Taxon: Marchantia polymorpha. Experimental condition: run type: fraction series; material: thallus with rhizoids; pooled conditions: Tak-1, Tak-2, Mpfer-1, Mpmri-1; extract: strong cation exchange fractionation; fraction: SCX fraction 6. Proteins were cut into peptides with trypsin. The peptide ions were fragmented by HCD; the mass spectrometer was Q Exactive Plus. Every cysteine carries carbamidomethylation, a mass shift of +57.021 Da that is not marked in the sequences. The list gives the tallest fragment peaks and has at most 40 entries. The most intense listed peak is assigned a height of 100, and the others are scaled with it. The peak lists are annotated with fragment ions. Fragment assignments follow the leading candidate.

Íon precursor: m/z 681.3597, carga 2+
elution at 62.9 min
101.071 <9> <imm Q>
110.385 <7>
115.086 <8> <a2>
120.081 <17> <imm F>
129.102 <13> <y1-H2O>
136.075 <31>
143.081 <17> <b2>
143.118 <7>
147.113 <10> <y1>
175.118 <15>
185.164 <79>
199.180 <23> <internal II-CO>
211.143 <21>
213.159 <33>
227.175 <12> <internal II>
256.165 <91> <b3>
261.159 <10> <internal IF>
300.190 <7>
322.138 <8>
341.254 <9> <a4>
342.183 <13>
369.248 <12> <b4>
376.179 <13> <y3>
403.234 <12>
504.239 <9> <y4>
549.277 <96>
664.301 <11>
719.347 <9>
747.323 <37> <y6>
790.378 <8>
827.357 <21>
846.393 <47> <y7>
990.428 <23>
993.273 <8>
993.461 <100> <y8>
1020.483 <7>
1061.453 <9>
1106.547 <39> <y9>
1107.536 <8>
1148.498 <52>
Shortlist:
1) AAIIFVNEQNDK (99%)
Chemical formula: C60H96N16O20 | Precursor error: +4.5 ppm | Cleavages seen: 8 of 11 | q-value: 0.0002 | Residues the ladder does not order: N7-E8, N10-D11
Another precursor seems to contribute: VISAYYDPYNR (2+, m/z 680.83): 175.118 y1 | 213.159 b2 | 300.190 b3 | 549.277 y4 | 664.301 y5 | 990.428 y7 | 1148.498 y9